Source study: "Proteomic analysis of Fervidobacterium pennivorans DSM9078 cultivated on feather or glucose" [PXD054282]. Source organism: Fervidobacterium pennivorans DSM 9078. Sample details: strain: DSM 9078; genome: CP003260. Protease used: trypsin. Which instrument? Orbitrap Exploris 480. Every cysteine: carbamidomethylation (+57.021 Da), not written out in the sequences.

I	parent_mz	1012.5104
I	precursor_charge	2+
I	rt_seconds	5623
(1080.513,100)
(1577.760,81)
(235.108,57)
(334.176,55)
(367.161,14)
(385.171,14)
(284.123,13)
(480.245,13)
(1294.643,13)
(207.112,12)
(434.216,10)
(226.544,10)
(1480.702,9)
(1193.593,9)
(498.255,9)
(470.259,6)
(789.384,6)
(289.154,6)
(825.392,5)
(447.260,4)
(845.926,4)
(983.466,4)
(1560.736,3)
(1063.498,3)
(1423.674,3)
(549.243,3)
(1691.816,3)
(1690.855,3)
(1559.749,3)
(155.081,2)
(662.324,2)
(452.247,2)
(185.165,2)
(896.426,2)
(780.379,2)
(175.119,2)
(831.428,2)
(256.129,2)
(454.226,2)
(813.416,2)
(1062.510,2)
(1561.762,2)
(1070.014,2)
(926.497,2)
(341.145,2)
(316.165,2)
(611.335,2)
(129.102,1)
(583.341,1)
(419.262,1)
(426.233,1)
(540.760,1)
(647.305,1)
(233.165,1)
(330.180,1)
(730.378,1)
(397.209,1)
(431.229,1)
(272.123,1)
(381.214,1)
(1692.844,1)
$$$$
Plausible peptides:
- SFVLPGETIPSAYLDVCR: 0.99
Modifications: only the fixed ones
Calculated mass: 2023.0085 Da
Precursor mass error: -1.1 ppm
Bonds covered: 15 of 17
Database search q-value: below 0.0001
Species: Fervidobacterium pennivorans
Specificity: one end was not made by the enzyme
Residues the ladder does not order: S1-F2, V16-C17
Explained peaks:
internal PG: 155.081
y1: 175.119
a2: 207.112
b2: 235.108
internal PSA: 256.129
internal PGE: 284.123
b3-H2O: 316.165
b3: 334.176
internal PGET: 385.171
internal LPGE: 397.209
a4: 419.262
y3: 434.216
b4: 447.260
internal PGETI: 498.255
y9++: 540.760
y4: 549.243
internal PSAYLD: 647.305
y5: 662.324
b7: 730.378
y14-H2O++: 780.379
y14++: 789.384
b8-H2O: 813.416
y6: 825.392
b8: 831.428
y15++: 845.926
y7: 896.426
b9-H2O: 926.497
y8: 983.466
y9-H2O: 1062.510
y9: 1080.513
y10: 1193.593
y11: 1294.643
y12: 1423.674
y13: 1480.702
y14-H2O: 1559.749
y14-NH3: 1560.736
y14: 1577.760
y15: 1690.855